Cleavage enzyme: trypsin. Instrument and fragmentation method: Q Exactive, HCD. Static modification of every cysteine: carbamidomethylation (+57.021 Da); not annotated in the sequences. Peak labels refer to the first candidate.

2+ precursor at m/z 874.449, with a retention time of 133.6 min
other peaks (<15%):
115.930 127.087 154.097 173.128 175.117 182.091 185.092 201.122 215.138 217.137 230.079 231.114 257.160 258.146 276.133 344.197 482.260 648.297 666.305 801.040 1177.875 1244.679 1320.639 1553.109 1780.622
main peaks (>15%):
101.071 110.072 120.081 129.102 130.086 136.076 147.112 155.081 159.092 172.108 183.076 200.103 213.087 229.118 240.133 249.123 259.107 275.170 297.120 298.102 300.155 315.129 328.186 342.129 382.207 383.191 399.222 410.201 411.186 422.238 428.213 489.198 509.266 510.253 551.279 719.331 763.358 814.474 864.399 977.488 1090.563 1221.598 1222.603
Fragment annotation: 147.112 y1+; 275.170 y2+; 422.238 y3+; 551.279 y4+; 666.305 y5+; 763.358 y6+; 864.399 y7+; 977.488 y8+; 1090.563 y9+; 200.103 b2+; 315.129 b3+; 428.213 b4+; 129.102 y1-H2O+; 130.086 y1-NH3+; 257.160 y2-H2O+; 258.146 y2-NH3+; 648.297 y5-H2O+; 182.091 b2-H2O+; 183.076 b2-NH3+; 297.120 b3-H2O+; 298.102 b3-NH3+; 410.201 b4-H2O+; 411.186 b4-NH3+; 509.266 b5-H2O+; 510.253 b5-NH3+; 101.071 a1+; 172.108 a2+; 185.092 internal-PD-CO; 201.122 internal-DL-CO; 213.087 internal-PD; 215.138 internal-LT; 229.118 internal-DL; 231.114 internal-VM; 276.133 internal-FQ; 300.155 internal-ADL; 328.186 internal-DLV; 342.129 internal-PDE; 344.197 internal-LVM; 399.222 internal-ADLV; 489.198 internal-PDEF; 120.081 imm. F
Top candidate: QADLVMILTPDEFQK
Probability correct: 0.99
Not ruled out: none
Mods: none | Elemental formula: C78H126N18O25S | Share of listed intensity explained: 70% | Bond coverage: 12 of 14 | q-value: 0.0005 | Measured neutral mass: 1746.883 Da | Order not shown by the fragments: Q1-A2, V5-M6